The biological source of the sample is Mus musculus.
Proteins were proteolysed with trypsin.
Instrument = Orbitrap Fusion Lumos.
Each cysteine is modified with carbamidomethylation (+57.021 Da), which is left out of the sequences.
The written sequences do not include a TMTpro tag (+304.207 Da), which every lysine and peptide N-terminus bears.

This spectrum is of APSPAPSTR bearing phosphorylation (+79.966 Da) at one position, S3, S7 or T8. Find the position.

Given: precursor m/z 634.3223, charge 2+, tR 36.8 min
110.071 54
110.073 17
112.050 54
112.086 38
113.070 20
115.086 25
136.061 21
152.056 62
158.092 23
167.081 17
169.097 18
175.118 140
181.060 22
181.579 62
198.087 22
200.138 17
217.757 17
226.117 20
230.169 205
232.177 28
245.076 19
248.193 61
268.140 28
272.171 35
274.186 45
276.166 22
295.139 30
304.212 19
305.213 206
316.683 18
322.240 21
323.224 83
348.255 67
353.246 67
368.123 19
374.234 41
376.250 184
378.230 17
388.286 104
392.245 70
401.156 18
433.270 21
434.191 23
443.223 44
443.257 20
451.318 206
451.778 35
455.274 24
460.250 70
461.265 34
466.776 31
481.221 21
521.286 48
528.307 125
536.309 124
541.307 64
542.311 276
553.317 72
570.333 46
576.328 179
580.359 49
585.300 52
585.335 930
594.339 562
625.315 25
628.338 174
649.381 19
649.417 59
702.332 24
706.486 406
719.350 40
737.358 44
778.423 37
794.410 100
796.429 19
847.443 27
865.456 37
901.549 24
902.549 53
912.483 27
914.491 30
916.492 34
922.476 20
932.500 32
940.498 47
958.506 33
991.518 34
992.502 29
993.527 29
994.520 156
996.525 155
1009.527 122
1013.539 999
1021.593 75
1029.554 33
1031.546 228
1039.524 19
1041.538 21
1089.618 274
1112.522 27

y4 at 460.250, y6 at 628.338 and b4 at 737.358 can be explained by S3 but not by S7. The evidence from y4 at 460.250, y6 at 628.338 and b4 at 737.358 fits S3 and not T8. The site turns out to be S3: APS[Phospho]PAPSTR.

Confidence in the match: 99%
Peak assignments: 585.335 p-98^2+; 305.213 tag ion; 376.250 b1; 628.338 y6; 175.118 y1; 794.410 y8-98; 460.250 y4; 348.255 a1; 443.223 y4-17; 737.358 b4; 112.086 immonium R-17; 625.315 p-18^2+; 158.092 y1-17; 276.166 y2